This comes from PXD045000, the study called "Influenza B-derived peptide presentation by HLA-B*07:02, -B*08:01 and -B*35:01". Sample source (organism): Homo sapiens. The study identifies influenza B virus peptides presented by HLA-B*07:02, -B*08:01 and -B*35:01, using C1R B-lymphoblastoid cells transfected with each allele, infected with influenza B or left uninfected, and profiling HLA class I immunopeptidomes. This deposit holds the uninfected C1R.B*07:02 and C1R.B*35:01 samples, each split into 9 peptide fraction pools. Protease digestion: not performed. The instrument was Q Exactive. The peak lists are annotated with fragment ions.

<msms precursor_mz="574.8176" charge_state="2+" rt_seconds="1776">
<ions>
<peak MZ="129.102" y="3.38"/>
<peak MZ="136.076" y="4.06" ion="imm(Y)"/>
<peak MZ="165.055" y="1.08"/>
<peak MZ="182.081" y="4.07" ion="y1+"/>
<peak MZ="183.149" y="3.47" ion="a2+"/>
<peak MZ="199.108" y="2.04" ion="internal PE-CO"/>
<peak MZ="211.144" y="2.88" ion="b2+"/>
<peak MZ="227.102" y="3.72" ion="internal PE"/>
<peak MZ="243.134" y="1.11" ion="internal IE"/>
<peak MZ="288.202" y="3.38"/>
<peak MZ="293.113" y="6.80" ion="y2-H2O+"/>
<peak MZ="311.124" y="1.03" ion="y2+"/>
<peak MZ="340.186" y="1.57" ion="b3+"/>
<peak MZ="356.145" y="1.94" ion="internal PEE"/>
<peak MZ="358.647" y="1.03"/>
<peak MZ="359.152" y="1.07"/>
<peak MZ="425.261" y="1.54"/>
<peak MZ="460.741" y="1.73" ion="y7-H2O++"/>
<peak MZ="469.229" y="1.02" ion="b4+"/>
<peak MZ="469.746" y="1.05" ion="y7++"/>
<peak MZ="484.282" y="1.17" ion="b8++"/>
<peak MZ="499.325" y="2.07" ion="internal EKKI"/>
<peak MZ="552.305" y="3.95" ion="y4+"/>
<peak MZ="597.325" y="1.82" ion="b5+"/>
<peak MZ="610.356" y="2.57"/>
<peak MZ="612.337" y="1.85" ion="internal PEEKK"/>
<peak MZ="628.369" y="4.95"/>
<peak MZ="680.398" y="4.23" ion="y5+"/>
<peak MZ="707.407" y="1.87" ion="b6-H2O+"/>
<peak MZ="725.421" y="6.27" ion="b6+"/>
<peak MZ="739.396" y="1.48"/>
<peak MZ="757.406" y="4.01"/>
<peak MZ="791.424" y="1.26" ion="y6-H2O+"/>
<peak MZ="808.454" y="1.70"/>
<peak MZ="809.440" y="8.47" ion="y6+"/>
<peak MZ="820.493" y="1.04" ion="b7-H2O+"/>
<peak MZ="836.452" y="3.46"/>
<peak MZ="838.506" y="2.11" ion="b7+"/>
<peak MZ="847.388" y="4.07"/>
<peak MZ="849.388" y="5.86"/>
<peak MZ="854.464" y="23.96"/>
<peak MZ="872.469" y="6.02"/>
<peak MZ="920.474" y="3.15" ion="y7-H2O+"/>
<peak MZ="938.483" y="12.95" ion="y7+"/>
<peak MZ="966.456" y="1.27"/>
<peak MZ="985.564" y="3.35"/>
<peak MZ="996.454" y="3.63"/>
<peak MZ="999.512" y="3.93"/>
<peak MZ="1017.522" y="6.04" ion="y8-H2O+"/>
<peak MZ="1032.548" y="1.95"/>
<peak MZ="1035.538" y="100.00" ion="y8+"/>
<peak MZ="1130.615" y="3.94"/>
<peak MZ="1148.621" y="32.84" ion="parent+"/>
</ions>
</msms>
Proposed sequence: LPEEKKIEY
How sure: near certain, 99%
Elemental formula: C53H85N11O17
Precursor mass error: +7.1 ppm
Intensity explained: 72%
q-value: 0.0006
Source protein: Zinc finger C3H1 domain-containing protein (ZFC3H1, O60293)
Position in protein: 770-778
Organism: Homo sapiens
Neutral mass: 1147.621 Da